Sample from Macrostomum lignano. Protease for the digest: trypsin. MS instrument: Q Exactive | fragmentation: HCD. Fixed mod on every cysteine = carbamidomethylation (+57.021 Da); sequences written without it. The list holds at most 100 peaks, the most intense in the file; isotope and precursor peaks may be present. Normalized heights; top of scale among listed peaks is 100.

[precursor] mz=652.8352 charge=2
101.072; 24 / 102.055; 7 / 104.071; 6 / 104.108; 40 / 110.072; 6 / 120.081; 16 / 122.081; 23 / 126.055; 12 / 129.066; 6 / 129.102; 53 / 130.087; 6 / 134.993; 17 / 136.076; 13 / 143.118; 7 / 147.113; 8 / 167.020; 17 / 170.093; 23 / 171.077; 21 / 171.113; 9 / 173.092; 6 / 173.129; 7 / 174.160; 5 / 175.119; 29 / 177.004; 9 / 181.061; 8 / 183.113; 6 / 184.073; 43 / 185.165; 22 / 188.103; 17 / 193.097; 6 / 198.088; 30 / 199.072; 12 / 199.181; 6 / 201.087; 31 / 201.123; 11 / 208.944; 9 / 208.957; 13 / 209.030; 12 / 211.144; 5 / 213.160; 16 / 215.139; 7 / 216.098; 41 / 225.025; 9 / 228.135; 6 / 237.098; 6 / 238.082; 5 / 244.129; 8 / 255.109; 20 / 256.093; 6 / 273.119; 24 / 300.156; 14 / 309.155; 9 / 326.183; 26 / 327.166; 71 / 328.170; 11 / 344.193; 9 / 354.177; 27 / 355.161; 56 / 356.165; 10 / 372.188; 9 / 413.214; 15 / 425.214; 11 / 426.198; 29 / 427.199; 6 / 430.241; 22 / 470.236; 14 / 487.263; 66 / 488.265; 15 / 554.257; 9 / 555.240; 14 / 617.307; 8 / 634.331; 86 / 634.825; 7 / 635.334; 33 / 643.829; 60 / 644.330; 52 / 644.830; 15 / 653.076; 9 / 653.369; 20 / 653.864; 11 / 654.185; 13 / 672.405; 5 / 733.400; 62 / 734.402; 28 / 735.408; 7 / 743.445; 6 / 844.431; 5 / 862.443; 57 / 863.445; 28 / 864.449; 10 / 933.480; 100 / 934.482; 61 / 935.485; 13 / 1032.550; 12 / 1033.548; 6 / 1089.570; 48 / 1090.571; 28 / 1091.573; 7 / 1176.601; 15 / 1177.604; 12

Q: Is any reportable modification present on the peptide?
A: The answer is no.

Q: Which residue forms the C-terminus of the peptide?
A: The residue is arginine (R).

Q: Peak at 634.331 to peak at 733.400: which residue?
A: The match is valine (V): gap 99.069, residue mass 99.068.

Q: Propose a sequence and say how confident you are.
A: QSGVAEVFGPGTR 99%

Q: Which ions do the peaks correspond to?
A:
* 101.072 = a1
* 102.055 = E immonium
* 120.081 = F immonium
* 143.118 = int. VA-CO
* 171.113 = int. VA
* 173.092 = int. AE-CO
* 175.119 = y1
* 188.103 = a2
* 198.088 = b2-H2O
* 199.072 = b2-NH3
* 201.087 = int. AE
* 216.098 = b2
* 228.135 = int. GVA
* 244.129 = int. SGV
* 255.109 = b3-H2O
* 256.093 = b3-NH3
* 273.119 = b3
* 300.156 = int. VAE
* 309.155 = y6-NH3++
* 344.193 = a4
* 354.177 = b4-H2O
* 355.161 = b4-NH3
* 356.165 = b4-NH3 isotope
* 372.188 = b4
* 413.214 = y4-NH3
* 425.214 = b5-H2O
* 426.198 = b5-NH3
* 427.199 = b5-NH3 isotope
* 430.241 = y4
* 470.236 = y5-NH3
* 487.263 = y5
* 488.265 = y5 isotope
* 554.257 = b6-H2O
* 555.240 = b6-NH3
* 617.307 = y6-NH3
* 634.331 = y6
* 635.334 = y6 isotope
* 643.829 = precursor-H2O++
* 644.330 = precursor-H2O++ isotope
* 644.830 = precursor-H2O++ 2nd isotope
* 733.400 = y7
* 734.402 = y7 isotope
* 735.408 = y7 2nd isotope
* 844.431 = y8-H2O
* 862.443 = y8
* 863.445 = y8 isotope
* 864.449 = y8 2nd isotope
* 933.480 = y9
* 934.482 = y9 isotope
* 935.485 = y9 2nd isotope
* 1032.550 = y10
* 1033.548 = y10 isotope
* 1089.570 = y11
* 1090.571 = y11 isotope
* 1091.573 = y11 2nd isotope
* 1176.601 = y12
* 1177.604 = y12 isotope